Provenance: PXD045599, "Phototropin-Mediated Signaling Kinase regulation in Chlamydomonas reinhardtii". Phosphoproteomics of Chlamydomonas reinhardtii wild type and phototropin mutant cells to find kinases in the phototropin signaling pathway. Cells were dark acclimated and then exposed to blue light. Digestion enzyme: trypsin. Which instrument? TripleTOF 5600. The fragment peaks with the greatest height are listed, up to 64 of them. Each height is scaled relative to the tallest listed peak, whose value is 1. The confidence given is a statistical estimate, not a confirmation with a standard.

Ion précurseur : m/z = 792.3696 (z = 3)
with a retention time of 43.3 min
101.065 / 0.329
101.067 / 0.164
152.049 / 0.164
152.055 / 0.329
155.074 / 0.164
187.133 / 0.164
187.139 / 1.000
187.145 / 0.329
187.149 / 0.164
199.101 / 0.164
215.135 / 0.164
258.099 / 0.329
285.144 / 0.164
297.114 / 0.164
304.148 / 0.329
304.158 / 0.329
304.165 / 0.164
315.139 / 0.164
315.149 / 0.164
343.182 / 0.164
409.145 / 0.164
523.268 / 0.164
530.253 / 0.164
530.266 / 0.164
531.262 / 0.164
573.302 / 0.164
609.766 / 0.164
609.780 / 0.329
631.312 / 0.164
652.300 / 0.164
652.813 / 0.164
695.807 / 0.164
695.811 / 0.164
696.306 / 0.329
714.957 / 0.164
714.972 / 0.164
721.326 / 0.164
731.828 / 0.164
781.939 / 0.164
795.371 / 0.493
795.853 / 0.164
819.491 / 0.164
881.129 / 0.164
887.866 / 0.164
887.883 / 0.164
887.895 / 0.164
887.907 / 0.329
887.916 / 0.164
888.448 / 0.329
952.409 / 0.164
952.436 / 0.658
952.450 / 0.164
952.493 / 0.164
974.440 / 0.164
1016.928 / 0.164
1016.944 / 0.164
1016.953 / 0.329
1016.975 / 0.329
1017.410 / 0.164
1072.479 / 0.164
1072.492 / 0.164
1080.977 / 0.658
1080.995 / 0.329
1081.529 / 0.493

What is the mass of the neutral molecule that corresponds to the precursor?
2374.087 Da, obtained as 3 × (m/z − 1.00728).

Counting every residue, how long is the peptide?
20 amino acid residues.

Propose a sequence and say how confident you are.
TLQEEGQQASEEREETPEER
Match confidence: confident, 99%

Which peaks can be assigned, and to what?
187.145 a2, 215.135 b2, 304.158 y2, 530.253 y4, 631.312 y5, 652.300 y10 2+, 695.807 y11 2+, 795.371 y13 2+, 887.895 y15 2+, 952.409 y16 2+, 1016.944 y17 2+, 1072.492 b10, 1080.977 y18 2+

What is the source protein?
Glucosidase 2 subunit beta (CHLRE_17g725350v5, A0A2K3CQK9), residues 231 to 250.

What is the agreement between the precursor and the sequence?
The mass error is +14.7 ppm, as the calculated m/z is 792.3580.

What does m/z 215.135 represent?
At m/z 215.135: b2, corresponding to the first 2 residues (TL), charge 1+.

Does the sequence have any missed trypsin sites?
1, on the C-terminal side of R13.